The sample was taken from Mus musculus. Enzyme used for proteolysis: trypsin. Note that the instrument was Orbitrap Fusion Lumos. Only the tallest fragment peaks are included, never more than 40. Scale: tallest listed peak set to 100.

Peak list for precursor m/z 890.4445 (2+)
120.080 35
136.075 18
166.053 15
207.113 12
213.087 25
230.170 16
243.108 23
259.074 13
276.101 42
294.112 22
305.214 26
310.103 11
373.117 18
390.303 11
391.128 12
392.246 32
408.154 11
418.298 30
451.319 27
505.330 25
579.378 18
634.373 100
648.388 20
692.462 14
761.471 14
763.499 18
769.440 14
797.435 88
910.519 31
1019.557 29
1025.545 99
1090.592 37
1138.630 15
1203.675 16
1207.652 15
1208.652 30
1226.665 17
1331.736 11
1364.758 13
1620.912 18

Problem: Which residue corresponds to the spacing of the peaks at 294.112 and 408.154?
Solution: Gap of 114.042 observed, consistent with residue mass 114.043 for asparagine (N).

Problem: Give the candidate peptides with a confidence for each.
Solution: [TMTpro]-SLEYLDLSFNQM[Oxidation], 0.99

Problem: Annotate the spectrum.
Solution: 120.08 is Imm-F | 136.08 is Imm-Y | 166.05 is y1 | 243.11 is internal-NQ | 276.10 is y2-H2O | 294.11 is y2 | 305.21 is cleaved tag | 391.13 is y3-NH3 | 392.25 is b1 | 408.15 is y3 | 505.33 is b2 | 634.37 is b3 | 769.44 is a4 | 797.44 is b4 | 910.52 is b5 | 1025.55 is b6 | 1138.63 is b7 | 1207.65 is b8-H2O